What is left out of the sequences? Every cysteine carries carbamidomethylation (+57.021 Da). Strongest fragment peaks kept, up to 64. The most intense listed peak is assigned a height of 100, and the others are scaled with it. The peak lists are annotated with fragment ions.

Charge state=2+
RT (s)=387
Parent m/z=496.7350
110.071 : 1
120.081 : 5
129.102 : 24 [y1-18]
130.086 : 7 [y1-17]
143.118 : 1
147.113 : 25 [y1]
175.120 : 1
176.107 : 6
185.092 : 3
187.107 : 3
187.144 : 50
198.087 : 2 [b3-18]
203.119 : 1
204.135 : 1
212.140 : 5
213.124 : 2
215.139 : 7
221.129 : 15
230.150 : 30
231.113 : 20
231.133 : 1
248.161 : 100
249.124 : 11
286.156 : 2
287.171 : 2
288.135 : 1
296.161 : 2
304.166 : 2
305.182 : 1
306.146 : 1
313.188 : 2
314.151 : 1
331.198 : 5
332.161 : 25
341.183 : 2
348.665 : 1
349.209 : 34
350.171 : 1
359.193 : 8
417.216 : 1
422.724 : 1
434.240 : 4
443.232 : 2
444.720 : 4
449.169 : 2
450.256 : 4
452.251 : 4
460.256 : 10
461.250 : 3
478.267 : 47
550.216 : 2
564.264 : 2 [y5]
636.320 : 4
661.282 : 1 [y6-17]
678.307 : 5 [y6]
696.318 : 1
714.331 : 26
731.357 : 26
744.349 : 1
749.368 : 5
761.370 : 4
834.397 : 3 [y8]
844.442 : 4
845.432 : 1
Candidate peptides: {"GTGVNSNSEK": "90%"}
Formula: C38H65N13O18 | Calculated mass: 991.4571 Da | Mass error: -1.6 ppm | Intensity explained: 12% | Bond coverage: 4 of 9 | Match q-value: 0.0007 | From protein: Biorientation of chromosomes in cell division protein 1-like 1 (BOD1L1, Q8NFC6) | Measured neutral mass: 991.455 Da | Residues the ladder does not order: G1-T2, G3-V4, S6-E9

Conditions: Sample organism: Homo sapiens. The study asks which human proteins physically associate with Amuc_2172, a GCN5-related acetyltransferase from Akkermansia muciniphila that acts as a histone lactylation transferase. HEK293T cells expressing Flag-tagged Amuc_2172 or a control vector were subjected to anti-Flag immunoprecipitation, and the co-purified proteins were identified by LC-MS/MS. The peptides result from digestion with trypsin. Recorded with HCD fragmentation (instrument: Orbitrap Fusion Lumos).